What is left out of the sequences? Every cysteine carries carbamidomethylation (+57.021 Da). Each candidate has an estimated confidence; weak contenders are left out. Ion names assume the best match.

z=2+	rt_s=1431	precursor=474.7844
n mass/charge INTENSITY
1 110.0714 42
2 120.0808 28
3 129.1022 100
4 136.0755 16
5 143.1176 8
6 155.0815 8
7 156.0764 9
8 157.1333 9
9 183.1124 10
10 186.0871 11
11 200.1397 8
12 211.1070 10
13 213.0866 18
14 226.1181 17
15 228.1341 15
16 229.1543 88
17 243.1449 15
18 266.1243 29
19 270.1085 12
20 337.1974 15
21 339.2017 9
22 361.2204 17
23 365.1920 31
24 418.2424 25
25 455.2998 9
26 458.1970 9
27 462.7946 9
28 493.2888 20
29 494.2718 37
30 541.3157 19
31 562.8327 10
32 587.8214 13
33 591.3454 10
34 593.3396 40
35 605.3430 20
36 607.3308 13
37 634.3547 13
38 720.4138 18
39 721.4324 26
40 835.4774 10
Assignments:
y2 229.15
y5 494.27
y6 593.34
y7 721.43
y7^2 361.22
y8 835.48
y8^2 418.24
b2 228.13
b4 455.30
b7 720.41
b2-NH3 211.11
b3-NH3 339.20
a2 200.14
NK internal 243.14
AGH internal 266.12
VAGH internal 365.19
Imm-H 110.07
Match: INKVAGHPL
ID confidence: confident, 99%
Chemical formula: C43H73N13O11
Intensity explained: 52%
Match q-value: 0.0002
Precursor neutral mass: 947.554 Da
Order not fixed by the main ion series: A5-H7, P8-L9

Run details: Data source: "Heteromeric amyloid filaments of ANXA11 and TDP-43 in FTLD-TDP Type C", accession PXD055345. Organism of origin: Homo sapiens. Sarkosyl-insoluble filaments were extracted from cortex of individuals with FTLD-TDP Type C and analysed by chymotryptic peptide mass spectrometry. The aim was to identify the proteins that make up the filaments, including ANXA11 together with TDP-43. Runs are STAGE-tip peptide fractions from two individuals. Conditions of this sample: material: prefrontal cortex, sarkosyl-insoluble filament extract; clinical group: FTLD-TDP type C; extract: sarkosyl-insoluble, chymotrypsin digest; fraction: 2. Proteolytic enzyme: chymotrypsin. Fragmentation was carried out by HCD, with Q Exactive Plus as the instrument.